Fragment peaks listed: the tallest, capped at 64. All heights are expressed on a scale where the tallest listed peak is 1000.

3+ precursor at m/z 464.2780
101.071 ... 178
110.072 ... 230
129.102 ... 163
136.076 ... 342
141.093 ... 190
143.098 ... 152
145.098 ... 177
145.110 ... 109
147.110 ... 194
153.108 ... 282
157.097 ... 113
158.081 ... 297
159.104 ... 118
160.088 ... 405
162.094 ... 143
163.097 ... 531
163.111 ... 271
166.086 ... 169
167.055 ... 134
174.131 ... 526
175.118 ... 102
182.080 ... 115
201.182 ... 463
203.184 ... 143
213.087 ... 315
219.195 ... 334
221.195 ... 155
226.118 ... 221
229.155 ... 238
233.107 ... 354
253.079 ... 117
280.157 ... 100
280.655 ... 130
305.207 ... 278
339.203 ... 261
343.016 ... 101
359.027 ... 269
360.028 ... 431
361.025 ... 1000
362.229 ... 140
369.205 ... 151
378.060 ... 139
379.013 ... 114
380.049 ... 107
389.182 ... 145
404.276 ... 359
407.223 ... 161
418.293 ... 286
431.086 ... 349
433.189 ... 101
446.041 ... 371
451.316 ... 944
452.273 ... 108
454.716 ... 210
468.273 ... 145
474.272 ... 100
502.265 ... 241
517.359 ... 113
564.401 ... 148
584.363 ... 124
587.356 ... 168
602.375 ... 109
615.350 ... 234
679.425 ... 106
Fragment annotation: 101.071 imm Q, 136.076 imm Y, 389.182 b3, 451.316 y1, 474.272 a4, 502.265 b4, 564.401 y2, 587.356 a5, 615.350 b5, 679.425 y3
Top candidate: YPQLLPDIK[iTRAQ8plex] (confidence 85%)
PTMs: an iTRAQ 8-plex tag on K9; Chemical formula: C59[13C]7H107N14[15N]O17; Error: -3.8 ppm; Residues the ladder does not order: Y1-Q3

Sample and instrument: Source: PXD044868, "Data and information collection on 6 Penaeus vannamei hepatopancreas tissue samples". Species: Penaeus vannamei. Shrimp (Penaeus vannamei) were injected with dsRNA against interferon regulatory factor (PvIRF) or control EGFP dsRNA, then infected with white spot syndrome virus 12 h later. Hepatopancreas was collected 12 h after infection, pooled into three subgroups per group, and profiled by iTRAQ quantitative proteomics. Sample details: material: hepatopancreas; treatment: white spot syndrome virus infection; time: 12 h post infection. The digest was prepared with trypsin. Data acquired on Q Exactive HF.